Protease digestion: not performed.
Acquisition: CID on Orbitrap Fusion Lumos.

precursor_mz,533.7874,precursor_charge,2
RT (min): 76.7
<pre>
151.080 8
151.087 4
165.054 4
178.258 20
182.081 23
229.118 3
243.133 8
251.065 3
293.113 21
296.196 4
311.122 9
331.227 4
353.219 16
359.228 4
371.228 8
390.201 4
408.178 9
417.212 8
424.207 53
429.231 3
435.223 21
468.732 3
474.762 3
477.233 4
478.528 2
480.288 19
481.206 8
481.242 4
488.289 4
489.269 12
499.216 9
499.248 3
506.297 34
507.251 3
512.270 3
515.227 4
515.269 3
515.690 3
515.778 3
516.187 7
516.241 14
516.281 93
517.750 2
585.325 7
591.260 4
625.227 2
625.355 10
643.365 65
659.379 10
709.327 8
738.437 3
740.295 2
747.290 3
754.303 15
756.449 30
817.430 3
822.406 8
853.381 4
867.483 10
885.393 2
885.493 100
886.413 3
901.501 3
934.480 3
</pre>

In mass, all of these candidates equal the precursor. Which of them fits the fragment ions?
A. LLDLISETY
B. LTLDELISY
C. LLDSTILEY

C, that is, LLDSTILEY.

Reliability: 99%
Fragment ions: 182.081 = y1 | 229.118 = int LD | 243.133 = int LE | 293.113 = y2-H2O | 311.122 = y2 | 424.207 = y3 | 429.231 = b4 | 512.270 = b5-H2O | 625.355 = b6-H2O | 643.365 = b6 | 738.437 = b7-H2O | 756.449 = b7 | 867.483 = b8-H2O | 885.493 = b8